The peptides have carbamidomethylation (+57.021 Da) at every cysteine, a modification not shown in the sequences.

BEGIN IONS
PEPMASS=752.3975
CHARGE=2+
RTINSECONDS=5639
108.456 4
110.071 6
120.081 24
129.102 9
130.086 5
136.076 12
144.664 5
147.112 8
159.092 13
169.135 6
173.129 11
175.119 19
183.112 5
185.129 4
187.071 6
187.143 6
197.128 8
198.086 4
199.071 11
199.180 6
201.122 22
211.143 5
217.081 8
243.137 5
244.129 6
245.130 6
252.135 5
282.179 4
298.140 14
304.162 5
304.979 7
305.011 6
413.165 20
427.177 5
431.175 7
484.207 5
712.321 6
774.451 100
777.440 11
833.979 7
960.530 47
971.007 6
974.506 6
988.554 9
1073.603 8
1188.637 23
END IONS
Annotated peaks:
mz,ion
120.081,imm(F)
159.092,imm(W)
175.119,y1+
199.071,b2-H2O+
217.081,b2+
245.130,internal PF
298.140,b3-H2O+
304.162,y2+
413.165,b4-H2O+
431.175,b4+
712.321,b6-H2O+
774.451,y6+
960.530,y7+
1073.603,y8+
1188.637,y9+
Likeliest peptide: ESVDLWPFILER 0.99
Modified residues: none
Chemical formula: C71H106N16O20
Precursor error: +2.3 ppm
Bond coverage: 7 of 11
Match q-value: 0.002
Neutral mass: 1502.780 Da

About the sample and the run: Proteins were proteolysed with trypsin. Instrument used: Q Exactive HF-X. Fragmentation used: HCD.